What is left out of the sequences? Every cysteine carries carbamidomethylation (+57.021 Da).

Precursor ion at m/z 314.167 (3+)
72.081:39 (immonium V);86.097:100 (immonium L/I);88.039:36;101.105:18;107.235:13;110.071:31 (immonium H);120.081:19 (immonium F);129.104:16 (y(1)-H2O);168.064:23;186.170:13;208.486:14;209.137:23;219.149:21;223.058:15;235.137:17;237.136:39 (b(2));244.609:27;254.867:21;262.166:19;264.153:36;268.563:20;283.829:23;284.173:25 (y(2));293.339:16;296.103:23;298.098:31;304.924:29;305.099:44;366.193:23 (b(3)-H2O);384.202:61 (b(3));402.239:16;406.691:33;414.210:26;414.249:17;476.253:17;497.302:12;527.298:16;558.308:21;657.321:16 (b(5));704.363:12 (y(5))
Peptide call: HVFLCHK
Confidence in the match: fair, 70%
Precursor neutral mass: 939.479 Da

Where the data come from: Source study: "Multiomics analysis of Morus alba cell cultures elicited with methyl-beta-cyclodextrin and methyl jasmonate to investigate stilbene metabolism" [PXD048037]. Organism(s): Morus alba. Experimental condition: material: suspension culture cells; extract: total protein, phenol extraction, tryptic digest. Digest: trypsin. MS2 spectra: CID, acquired on 6550 iFunnel Q-TOF LC/MS.